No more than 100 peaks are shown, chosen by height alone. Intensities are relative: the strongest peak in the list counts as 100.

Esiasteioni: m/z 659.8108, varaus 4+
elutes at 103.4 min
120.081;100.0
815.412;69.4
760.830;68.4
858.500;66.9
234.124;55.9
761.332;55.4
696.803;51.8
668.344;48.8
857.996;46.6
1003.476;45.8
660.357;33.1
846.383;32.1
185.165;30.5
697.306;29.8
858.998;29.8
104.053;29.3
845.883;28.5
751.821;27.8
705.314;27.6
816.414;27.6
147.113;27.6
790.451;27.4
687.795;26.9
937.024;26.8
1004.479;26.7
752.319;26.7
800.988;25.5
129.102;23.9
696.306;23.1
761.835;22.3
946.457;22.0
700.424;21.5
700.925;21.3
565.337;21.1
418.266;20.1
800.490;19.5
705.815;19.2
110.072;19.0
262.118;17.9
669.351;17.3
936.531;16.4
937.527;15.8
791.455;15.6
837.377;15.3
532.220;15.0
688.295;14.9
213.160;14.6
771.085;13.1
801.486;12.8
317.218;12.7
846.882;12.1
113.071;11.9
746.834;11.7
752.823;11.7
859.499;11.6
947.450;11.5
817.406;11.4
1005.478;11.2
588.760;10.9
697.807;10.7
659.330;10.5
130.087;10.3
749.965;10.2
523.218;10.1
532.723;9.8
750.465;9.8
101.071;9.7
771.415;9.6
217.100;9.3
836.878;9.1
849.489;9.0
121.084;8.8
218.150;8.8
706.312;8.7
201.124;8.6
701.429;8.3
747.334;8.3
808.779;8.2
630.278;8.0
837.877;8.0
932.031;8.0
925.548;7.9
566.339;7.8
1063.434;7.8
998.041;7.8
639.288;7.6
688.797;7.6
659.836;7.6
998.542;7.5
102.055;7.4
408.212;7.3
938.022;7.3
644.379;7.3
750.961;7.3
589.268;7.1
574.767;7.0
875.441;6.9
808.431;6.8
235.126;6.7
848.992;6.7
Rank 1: EGSSHNWQHITDQIGMFCFTGLK (99%)
Formula: C116H170N32O35S2
Matched intensity: 57%
Backbone bonds with an ion: 13 of 22
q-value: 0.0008
Protein match: Aspartate aminotransferase, mitochondrial (Got2, P05202)
Residues: 365-387
Species: Mus musculus
Neutral mass: 2635.214 Da
Order not fixed by the main ion series: E1-H9, G21-L22
Identified fragments:
101.07: imm(Q)
102.06: a1
104.05: imm(M)
110.07: imm(H)
120.08: imm(F)
121.08: imm(F) isotope
129.10: y1-H2O
130.09: y1-NH3
147.11: y1
201.12: y4-NH3++
317.22: y3
408.21: y7++
418.27: y4
523.22: b9-H2O++
532.22: b9++
532.72: b9++ isotope
565.34: y5
566.34: y5 isotope
588.76: b10++
589.27: b10++ isotope
630.28: b11-H2O++
639.29: b11++
668.34: y6
669.35: y6 isotope
687.80: b12-H2O++
688.30: b12-H2O++ isotope
688.80: b12-H2O++ 2nd isotope
696.80: b12++
697.31: b12++ isotope
697.81: b12++ 2nd isotope
751.82: b13-H2O++
752.32: b13-H2O++ isotope
752.82: b13-H2O++ 2nd isotope
760.83: b13++
761.33: b13++ isotope
761.84: b13++ 2nd isotope
815.41: y7
816.41: y7 isotope
836.88: b15-H2O++
837.38: b15-NH3++
837.88: b15-NH3++ isotope
845.88: b15++
846.38: b15++ isotope
846.88: b15++ 2nd isotope
946.46: y8
1003.48: y9
1004.48: y9 isotope
1005.48: y9 2nd isotope
1063.43: b9

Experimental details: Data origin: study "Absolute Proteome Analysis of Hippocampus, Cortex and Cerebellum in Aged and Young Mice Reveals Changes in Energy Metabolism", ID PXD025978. organism=Mus musculus. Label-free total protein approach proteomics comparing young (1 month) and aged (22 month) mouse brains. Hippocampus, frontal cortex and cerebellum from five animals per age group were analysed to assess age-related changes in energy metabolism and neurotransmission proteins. Recorded for this sample: strain: C57BL/10J; extract: SDS lysate, MED FASP LysC and trypsin digest. Protein digestion was performed with trypsin. Spectra from Q Exactive HF, fragmentation method HCD.